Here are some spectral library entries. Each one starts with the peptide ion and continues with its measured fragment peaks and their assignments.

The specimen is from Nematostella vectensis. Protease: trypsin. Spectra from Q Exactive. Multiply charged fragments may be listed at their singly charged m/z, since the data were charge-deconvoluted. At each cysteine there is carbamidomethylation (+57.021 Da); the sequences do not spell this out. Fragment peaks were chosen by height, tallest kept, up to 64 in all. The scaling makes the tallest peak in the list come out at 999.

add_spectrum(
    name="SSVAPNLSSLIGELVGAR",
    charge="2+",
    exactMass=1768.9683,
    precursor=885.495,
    data=[
    (129.067, 43, "internal GA"),
    (129.102, 70),
    (129.158, 55),
    (136.076, 263),
    (141.996, 46),
    (147.077, 41, "a2"),
    (155.448, 46),
    (162.197, 43),
    (171.113, 65, "internal VA"),
    (175.119, 120, "y1"),
    (187.145, 60),
    (200.140, 68, "internal NL-CO"),
    (212.102, 257, "internal PN"),
    (228.134, 290, "internal NL"),
    (229.118, 65),
    (249.126, 58),
    (254.353, 71),
    (256.129, 390, "b3-H2O"),
    (262.120, 52),
    (274.140, 270, "b3"),
    (283.141, 45, "internal APN"),
    (303.178, 126, "y3"),
    (325.188, 104, "internal PNL"),
    (345.176, 68, "b4"),
    (375.202, 62),
    (410.169, 96),
    (412.223, 62, "internal PNLS"),
    (510.366, 61),
    (524.216, 66),
    (701.395, 405, "y7"),
    (734.378, 71),
    (812.421, 61),
    (814.481, 105, "y8"),
    (930.929, 58),
    (999.493, 73),
    (1014.610, 188),
    (1101.628, 343, "y11"),
    (1192.715, 59),
    (1214.720, 87, "y12"),
    (1328.747, 75, "y13"),
    (1425.808, 999, "y14"),
    (1426.788, 389),
    (1497.821, 83)
]
)
Estimated confidence: very high, 99%